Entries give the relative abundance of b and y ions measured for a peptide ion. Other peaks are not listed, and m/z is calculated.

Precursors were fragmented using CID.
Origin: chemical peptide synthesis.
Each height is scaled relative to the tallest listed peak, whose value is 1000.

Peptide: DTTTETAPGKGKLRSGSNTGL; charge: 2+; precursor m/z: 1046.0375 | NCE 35
530.251/20 [b11^2+]
635.299/10 [y7]
649.268/30 [b6]
686.389/150 [y14^2+]
720.305/30 [b7]
721.907/50 [y15^2+]
772.431/130 [y16^2+]
791.401/90 [y8]
800.918/20 [b16^2+]
836.952/40 [y17^2+]
844.434/20 [b17^2+]
887.476/70 [y18^2+]
901.456/80 [b18^2+]
904.485/100 [y9]
938.000/110 [y19^2+]
951.979/70 [b19^2+]
980.490/100 [b20^2+]
988.524/550 [y20^2+]
1002.474/10 [b10]
1032.580/40 [y10]
1089.601/320 [y11]
1187.590/30 [b12]
1217.696/50 [y12]
1274.718/70 [y13]
1300.674/20 [b13]
1371.770/1000 [y14]
1442.807/160 [y15]
1456.775/40 [b14]
1543.855/80 [y16]
1672.898/30 [y17]

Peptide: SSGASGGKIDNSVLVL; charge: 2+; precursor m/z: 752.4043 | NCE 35
231.170/20 [y2]
303.130/20 [b4]
344.254/30 [y3]
390.162/20 [b5]
443.323/20 [y4]
504.205/30 [b7]
529.316/40 [y10^2+]
530.355/20 [y5]
531.247/20 [b12^2+]
557.827/20 [y11^2+]
580.781/180 [b13^2+]
601.343/20 [y12^2+]
632.300/160 [b8]
636.862/30 [y13^2+]
637.323/850 [b14^2+]
644.398/20 [y6]
665.372/20 [y14^2+]
686.857/1000 [b15^2+]
708.888/70 [y15^2+]
745.384/20 [b9]
759.425/10 [y7]
860.411/40 [b10]
872.509/30 [y8]
974.454/30 [b11]
1000.604/20 [y9]
1057.625/30 [y10]
1061.486/30 [b12]
1114.647/40 [y11]
1160.554/180 [b13]
1201.679/20 [y12]
1273.638/160 [b14]

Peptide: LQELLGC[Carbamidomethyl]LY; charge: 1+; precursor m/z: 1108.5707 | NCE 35
371.193/30 [b3]
455.196/30 [y3]
484.277/40 [b4]
512.217/30 [y4]
597.361/140 [b5]
625.301/130 [y5]
654.382/100 [b6]
738.385/190 [y6]
814.413/460 [b7]
867.428/130 [y7]
927.497/1000 [b8]

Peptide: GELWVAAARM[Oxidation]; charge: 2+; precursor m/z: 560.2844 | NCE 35
166.053/44 [y1]
187.071/29 [b2]
300.155/162 [b3]
322.154/221 [y2]
393.191/368 [y3]
410.710/59 [y7^2+]
464.229/427 [y4]
467.252/162 [y8^2+]
477.761/88 [b9^2+]
486.235/353 [b4]
531.774/191 [y9^2+]
535.266/1000 [y5]
585.303/471 [b5]
634.334/574 [y6]
656.340/323 [b6]
727.377/338 [b7]
798.414/235 [b8]
820.413/265 [y7]
933.497/44 [y8]
954.516/559 [b9]

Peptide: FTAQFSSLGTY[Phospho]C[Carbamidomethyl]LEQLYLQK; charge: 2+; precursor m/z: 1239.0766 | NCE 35
388.255/190 [y3]
448.219/80 [b4]
551.319/220 [y4]
595.287/80 [b5]
664.403/230 [y5]
682.320/50 [b6]
769.352/20 [b7]
769.852/30 [y11^2+]
792.461/130 [y6]
854.904/10 [y13^2+]
882.436/210 [b8]
898.420/40 [y14^2+]
921.504/330 [y7]
1015.471/50 [y16^2+]
1034.588/70 [y8]
1040.505/50 [b10]
1079.500/50 [y17^2+]
1194.619/440 [y9]
1283.534/40 [b11]
1437.648/170 [y10]
1443.565/30 [b12]
1538.696/260 [y11]
1556.649/30 [b13]
1595.718/1000 [y12]
1685.692/90 [b14]
1708.802/230 [y13]
1795.834/120 [y14]
1813.750/130 [b15]
1882.866/250 [y15]
1926.834/120 [b16]

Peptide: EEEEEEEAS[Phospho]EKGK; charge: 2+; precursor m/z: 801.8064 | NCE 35
259.092/260 [b2]
332.229/270 [y3]
350.157/40 [y6^2+]
388.135/270 [b3]
461.272/200 [y4]
479.200/10 [y8^2+]
517.178/160 [b4]
543.721/10 [y9^2+]
608.242/300 [y10^2+]
628.270/1000 [y5]
646.220/220 [b5]
672.764/310 [y11^2+]
699.307/530 [y6]
700.243/160 [b11^2+]
728.754/520 [b12^2+]
737.285/70 [y12^2+]
775.263/460 [b6]
828.350/260 [y7]
904.305/260 [b7]
957.392/640 [y8]
975.343/390 [b8]
1086.435/240 [y9]
1142.341/10 [b9]
1215.478/80 [y10]
1271.384/60 [b10]
1344.520/40 [y11]
1399.479/140 [b11]

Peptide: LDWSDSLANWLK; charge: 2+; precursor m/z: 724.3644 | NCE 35
229.118/30 [b2]
260.197/70 [y2]
415.198/110 [b3]
416.240/20 [y7^2+]
446.276/220 [y3]
502.230/110 [b4]
560.319/480 [y4]
610.309/1000 [y10^2+]
617.257/180 [b5]
631.356/610 [y5]
667.822/40 [y11^2+]
704.289/110 [b6]
744.440/200 [y6]
817.373/250 [b7]
831.472/370 [y7]
888.410/270 [b8]
946.499/430 [y8]
1002.453/120 [b9]
1033.531/490 [y9]
1188.532/110 [b10]
1219.611/170 [y10]
1301.616/160 [b11]
1334.638/40 [y11]

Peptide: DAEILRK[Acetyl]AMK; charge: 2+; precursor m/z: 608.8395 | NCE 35
187.071/40 [b2]
278.153/130 [y2]
316.114/140 [b3]
349.190/40 [y3]
394.744/10 [y6^2+]
429.198/60 [b4]
434.748/100 [b7^2+]
451.286/220 [y7^2+]
470.267/90 [b8^2+]
515.807/150 [y8^2+]
519.296/80 [y4]
535.787/30 [b9^2+]
542.282/30 [b5]
551.326/1000 [y9^2+]
675.397/160 [y5]
698.383/70 [b6]
788.481/230 [y6]
868.489/90 [b7]
901.565/90 [y7]
939.526/510 [b8]
1030.608/30 [y8]
1070.566/510 [b9]

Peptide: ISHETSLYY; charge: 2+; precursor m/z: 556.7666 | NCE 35
182.081/330 [y1]
328.156/20 [b6^2+]
338.182/20 [b3]
345.145/450 [y2]
456.709/80 [y7^2+]
458.229/40 [y3]
466.230/380 [b8^2+]
467.225/70 [b4]
500.225/10 [y8^2+]
545.261/20 [y4]
568.273/30 [b5]
646.308/10 [y5]
655.305/50 [b6]
768.389/420 [b7]
931.452/1000 [b8]

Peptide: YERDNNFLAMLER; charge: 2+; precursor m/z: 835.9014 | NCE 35
293.113/20 [b2]
304.162/20 [y2]
417.246/70 [y3]
440.241/30 [y7^2+]
449.214/70 [b3]
470.201/20 [b7^2+]
526.743/40 [b8^2+]
548.286/170 [y4]
554.284/40 [y9^2+]
562.262/30 [b9^2+]
564.241/270 [b4]
619.323/260 [y5]
627.782/30 [b10^2+]
678.284/60 [b5]
689.848/1000 [y11^2+]
732.407/170 [y6]
748.846/20 [b12^2+]
754.370/60 [y12^2+]
792.327/120 [b6]
879.476/150 [y7]
939.396/80 [b7]
993.519/140 [y8]
1052.480/140 [b8]
1107.562/440 [y9]
1123.517/190 [b9]
1222.589/260 [y10]
1254.557/170 [b10]
1367.641/80 [b11]
1496.684/330 [b12]

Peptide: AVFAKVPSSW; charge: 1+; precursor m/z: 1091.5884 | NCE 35
318.181/30 [b3]
389.218/90 [b4]
476.214/30 [y4]
517.313/180 [b5]
575.282/40 [y5]
616.382/1000 [b6]
703.377/50 [y6]
713.434/20 [b7]
774.414/20 [y7]
800.466/20 [b8]
887.499/160 [b9]
921.483/30 [y8]